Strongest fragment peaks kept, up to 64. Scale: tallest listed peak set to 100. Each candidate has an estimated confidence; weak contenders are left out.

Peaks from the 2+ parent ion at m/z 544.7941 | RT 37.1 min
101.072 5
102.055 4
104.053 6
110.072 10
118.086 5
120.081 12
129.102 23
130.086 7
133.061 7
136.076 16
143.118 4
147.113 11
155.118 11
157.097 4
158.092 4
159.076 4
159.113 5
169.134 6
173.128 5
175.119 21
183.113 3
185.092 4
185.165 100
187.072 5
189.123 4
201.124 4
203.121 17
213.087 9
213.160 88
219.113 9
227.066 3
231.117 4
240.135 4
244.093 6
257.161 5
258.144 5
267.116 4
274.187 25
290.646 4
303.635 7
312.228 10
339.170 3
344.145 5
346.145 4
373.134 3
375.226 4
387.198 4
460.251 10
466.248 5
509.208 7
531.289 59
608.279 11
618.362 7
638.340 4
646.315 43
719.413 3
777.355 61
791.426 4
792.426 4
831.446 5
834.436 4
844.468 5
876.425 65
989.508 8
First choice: VLVMDAGEVR (99%)
Modified residues: none | Calculated mass: 1087.5696 Da | Mass error: +3.7 ppm | Cleavages seen: 8 of 9 | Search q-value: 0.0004 | Neutral mass: 1087.574 Da | Residues the ladder does not order: G7-E8
Assignments: 102.055 immonium E, 104.053 immonium M, 158.092 y1-17, 159.076 internal-DA-28, 175.119 y1, 185.165 a2, 187.072 internal-DA, 203.121 internal-VM-28, 213.160 b2, 231.117 internal-VM, 244.093 internal-DAG, 257.161 y2-17, 274.187 y2, 312.228 b3, 346.145 internal-VMD, 373.134 internal-DAGE, 460.251 y4, 531.289 y5, 646.315 y6, 777.355 y7, 876.425 y8, 989.508 y9

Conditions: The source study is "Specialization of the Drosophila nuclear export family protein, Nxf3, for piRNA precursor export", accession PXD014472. The origin of the sample is Drosophila melanogaster. The sample: strain: w1118; material: ovary; genotype: wild type (control); time: 3-5 days old; treatment: Nxf3 immunoprecipitation; extract: anti-Nxf3 immunoprecipitate, on-bead trypsin digest. Digestion protease: trypsin. The instrument in this experiment was Q Exactive HF; ions were fragmented by HCD.